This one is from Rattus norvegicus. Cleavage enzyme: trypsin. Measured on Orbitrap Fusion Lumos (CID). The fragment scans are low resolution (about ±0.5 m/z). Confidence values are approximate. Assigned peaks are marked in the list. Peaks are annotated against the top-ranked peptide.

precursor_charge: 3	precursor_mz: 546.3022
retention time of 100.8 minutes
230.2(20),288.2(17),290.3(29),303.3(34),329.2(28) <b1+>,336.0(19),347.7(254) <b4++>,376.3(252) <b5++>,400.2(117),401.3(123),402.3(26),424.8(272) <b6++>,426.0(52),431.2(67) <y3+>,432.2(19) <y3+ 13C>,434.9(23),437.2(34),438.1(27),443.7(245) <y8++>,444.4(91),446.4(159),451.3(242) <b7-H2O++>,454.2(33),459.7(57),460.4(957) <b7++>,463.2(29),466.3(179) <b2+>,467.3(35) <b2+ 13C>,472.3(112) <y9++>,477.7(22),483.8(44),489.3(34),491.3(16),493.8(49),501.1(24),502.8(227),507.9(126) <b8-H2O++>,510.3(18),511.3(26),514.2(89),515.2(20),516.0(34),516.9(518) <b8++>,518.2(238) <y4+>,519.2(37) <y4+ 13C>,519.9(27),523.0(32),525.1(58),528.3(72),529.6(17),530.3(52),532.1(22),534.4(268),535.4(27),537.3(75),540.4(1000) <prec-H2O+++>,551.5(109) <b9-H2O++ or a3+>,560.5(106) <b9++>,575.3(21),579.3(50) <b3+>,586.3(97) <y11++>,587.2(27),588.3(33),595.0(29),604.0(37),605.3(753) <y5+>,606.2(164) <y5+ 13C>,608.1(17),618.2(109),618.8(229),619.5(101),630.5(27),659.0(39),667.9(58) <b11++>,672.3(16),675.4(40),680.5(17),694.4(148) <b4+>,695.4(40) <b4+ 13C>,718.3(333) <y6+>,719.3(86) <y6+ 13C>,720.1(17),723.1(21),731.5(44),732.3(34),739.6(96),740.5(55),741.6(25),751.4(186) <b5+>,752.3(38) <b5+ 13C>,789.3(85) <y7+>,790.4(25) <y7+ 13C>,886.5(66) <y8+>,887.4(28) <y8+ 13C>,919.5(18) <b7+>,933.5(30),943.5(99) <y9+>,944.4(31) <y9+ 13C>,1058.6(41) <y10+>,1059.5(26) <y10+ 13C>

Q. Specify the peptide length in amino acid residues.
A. The peptide is 13 residues long.

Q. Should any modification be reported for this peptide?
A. Yes. Modification list: a TMT 6/10/11-plex tag on the N-terminus.

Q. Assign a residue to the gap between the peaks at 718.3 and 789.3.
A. The peaks are 71.0 apart, matching alanine (A) with residue mass 71.0.

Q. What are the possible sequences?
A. (tmt)-VHLDGPALSSQQR (confidence 99%)

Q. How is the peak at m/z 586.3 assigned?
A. The m/z 586.3 peak is y11++, meaning the last 11 residues (LDGPALSSQQR), charge 2+.

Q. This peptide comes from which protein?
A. Thymidine phosphorylase (Tymp, Q5FVR2), residues 433 to 445.

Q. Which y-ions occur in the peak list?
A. y3, y4, y5, y6, y7, y8, y9, y10 and y11.

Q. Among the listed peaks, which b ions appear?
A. b1, b2, b3, b4, b5, b6, b7, b8, b9 and b11.